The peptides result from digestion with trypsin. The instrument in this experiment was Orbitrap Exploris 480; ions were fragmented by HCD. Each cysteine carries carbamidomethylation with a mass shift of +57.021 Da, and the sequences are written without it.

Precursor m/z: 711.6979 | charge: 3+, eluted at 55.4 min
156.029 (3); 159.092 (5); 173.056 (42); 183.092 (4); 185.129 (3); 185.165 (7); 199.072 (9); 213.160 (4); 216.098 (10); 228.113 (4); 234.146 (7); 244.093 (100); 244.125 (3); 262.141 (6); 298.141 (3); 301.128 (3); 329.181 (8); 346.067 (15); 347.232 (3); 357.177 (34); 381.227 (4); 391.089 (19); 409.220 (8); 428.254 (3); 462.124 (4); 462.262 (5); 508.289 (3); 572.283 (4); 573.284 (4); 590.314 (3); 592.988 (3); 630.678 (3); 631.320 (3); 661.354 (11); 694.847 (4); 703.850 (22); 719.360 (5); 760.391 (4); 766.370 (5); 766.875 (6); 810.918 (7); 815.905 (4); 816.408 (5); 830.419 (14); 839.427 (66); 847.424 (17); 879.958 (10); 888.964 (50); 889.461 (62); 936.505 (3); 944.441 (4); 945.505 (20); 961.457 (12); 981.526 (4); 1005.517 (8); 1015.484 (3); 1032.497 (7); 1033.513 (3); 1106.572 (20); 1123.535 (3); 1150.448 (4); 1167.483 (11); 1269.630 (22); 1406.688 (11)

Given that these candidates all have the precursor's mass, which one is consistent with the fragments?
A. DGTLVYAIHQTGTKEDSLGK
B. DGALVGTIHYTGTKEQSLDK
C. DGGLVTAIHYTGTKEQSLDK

Candidate B, DGALVGTIHYTGTKEQSLDK.

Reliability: very high, 99%
Annotated peaks: b3 (244.09), y15++ (839.43), y16++ isotope (889.46), y16++ (888.96), b2 (173.06), b4 (357.18), y11 (1269.63), y12++ (703.85), y17++ (945.51), y10 (1106.57), y7-NH3 (830.42), y12 (1406.69), a3 (216.10), y16-H2O++ (879.96), y9 (1005.52), a4 (329.18), internal-GTIH (409.22), internal-LV-CO (185.17), y14++ (810.92), y2 (262.14), y4 (462.26), y6 (719.36), internal-LV (213.16), y5-NH3 (573.28), y12-H2O++ (694.85), y13++ (760.39), y17-H2O++ (936.51), internal-HY (301.13), y5 (590.31), y2-H2O (244.13), internal-AL (185.13)